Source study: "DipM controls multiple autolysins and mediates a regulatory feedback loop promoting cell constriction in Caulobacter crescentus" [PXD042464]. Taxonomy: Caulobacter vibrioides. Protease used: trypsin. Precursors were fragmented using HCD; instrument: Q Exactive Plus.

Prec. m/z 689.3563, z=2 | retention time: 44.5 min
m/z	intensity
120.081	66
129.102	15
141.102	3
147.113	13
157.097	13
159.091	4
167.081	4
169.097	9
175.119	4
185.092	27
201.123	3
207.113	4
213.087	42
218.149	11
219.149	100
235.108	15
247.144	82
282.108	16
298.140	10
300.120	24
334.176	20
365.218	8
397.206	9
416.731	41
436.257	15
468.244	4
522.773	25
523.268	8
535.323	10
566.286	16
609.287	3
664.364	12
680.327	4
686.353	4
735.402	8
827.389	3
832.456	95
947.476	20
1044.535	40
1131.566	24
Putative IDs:
- VFSPDPAEVAFAK (firm, 99%)
Modified residues: none; Molecular formula: C65H96N14O19; Calculated monoisotopic mass: 1376.6976 Da; Mass error: +0.3 ppm; Matched intensity: 97%; Bond coverage: 11 of 12; Species: Caulobacter vibrioides; Observed mass: 1376.698 Da
Peak labels:
* 120.08 = Imm-F
* 129.10 = y1-H2O+
* 141.10 = internal-PA-CO
* 147.11 = y1+
* 157.10 = internal-SP-CO
* 167.08 = internal-SP-H2O
* 169.10 = internal-PA
* 185.09 = internal-SP
* 201.12 = y2-NH3+
* 207.11 = internal-FS-CO
* 213.09 = internal-PD
* 218.15 = y2+
* 219.15 = a2+
* 235.11 = internal-FS
* 247.14 = b2+
* 282.11 = internal-SPD-H2O
* 298.14 = internal-PAE
* 300.12 = internal-SPD
* 334.18 = b3+
* 365.22 = y3+
* 397.21 = internal-PAEV
* 416.73 = y8++
* 436.26 = y4+
* 468.24 = internal-PAEVA
* 522.77 = y10++
* 535.32 = y5+
* 566.29 = y11++
* 609.29 = internal-PDPAEV
* 664.36 = y6+
* 735.40 = y7+
* 832.46 = y8+
* 947.48 = y9+
* 1044.54 = y10+
* 1131.57 = y11+